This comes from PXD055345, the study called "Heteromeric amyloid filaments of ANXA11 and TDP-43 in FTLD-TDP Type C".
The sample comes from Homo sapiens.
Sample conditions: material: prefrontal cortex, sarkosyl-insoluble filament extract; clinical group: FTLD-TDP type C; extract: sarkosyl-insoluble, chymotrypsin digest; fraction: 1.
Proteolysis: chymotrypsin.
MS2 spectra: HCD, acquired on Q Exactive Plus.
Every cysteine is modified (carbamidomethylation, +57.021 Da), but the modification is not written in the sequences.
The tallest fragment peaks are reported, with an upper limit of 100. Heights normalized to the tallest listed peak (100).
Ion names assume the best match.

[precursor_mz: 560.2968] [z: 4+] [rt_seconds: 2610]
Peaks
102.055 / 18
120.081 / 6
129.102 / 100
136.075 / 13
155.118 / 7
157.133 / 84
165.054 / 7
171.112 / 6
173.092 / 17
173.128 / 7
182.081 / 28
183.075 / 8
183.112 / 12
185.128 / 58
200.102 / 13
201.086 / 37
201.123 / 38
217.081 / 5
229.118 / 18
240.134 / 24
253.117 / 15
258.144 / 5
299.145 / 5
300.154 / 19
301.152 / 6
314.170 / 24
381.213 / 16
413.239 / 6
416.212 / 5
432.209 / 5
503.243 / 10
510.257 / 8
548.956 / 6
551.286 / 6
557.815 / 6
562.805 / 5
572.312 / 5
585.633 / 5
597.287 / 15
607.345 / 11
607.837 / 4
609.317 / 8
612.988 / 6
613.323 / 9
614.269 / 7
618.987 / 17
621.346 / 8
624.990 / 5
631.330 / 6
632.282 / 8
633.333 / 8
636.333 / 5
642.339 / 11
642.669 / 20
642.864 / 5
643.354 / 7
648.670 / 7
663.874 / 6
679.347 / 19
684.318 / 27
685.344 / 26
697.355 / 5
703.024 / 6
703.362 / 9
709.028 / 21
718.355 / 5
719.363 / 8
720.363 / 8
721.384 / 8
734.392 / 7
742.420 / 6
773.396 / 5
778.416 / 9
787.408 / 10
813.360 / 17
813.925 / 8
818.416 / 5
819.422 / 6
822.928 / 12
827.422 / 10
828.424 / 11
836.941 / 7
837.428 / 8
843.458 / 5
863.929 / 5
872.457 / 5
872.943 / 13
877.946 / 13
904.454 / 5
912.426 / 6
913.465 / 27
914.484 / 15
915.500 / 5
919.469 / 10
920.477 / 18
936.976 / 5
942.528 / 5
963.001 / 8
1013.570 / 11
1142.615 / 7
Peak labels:
* 102.055 = imm E
* 136.075 = imm Y
* 157.133 = a2
* 182.081 = y1
* 185.128 = b2
* 253.117 = y2
* 299.145 = y5(2+)
* 300.154 = int. AEV
* 314.170 = b3
* 381.213 = y3
* 413.239 = b4
* 416.212 = int. TGEK
* 432.209 = int. SSEK
* 510.257 = y4
* 585.633 = y16(3+)
* 597.287 = y5
* 609.317 = y17(3+)
* 642.339 = b7
* 663.874 = b13(2+)
* 684.318 = y6
* 685.344 = y19(3+)
* 709.028 = y20(3+)
* 734.392 = y13(2+)
* 813.360 = y7
* 818.416 = y15-H2O(2+)
* 827.422 = y15(2+)
* 877.946 = y16(2+)
* 904.454 = y17-H2O(2+)
* 912.426 = y8
* 913.465 = y17(2+)
* 920.477 = b18-H2O(2+)
* 963.001 = y18(2+)
Matches:
1. LAEVATGEKRATVVESSEKAY: 99%
Monoisotopic mass: 2237.1539 Da | Matched intensity: 43% | Backbone bonds with an ion: 16 of 20 | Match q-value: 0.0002 | Organism: Homo sapiens | Measured neutral mass: 2237.158 Da | Residues whose order the peaks leave open: K9-V13